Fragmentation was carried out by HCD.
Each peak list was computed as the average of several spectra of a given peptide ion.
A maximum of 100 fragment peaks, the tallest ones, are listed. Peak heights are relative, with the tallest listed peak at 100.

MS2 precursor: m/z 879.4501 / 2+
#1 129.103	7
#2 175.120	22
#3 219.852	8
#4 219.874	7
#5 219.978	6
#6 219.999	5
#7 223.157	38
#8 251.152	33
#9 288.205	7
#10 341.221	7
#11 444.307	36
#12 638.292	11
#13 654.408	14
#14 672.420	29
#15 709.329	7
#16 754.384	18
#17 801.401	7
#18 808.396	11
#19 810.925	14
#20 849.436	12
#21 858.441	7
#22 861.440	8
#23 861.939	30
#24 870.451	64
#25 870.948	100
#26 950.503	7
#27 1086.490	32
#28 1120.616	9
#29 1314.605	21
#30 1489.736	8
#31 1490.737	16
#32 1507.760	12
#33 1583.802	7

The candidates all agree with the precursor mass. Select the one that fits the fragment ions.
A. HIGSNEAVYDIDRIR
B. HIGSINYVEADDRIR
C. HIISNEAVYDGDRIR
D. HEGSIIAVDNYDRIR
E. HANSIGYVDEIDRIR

A fits best.

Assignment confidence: 99%
Labelled peaks: y1 = 175.120, y2 = 288.205, y3 = 444.307, y5 = 672.420, y7 = 950.503, y9 = 1120.616, y13 = 1507.760, y13++ = 754.384, y14++ = 810.925, b2 = 251.152, b6 = 638.292, b7 = 709.329, b8 = 808.396, b10 = 1086.490, b12 = 1314.605, b14 = 1583.802, y5-H2O = 654.408, y13-H2O = 1489.736, y13-NH3 = 1490.737, a2 = 223.157, precursor-H2O++ = 870.451, precursor-NH3++ = 870.948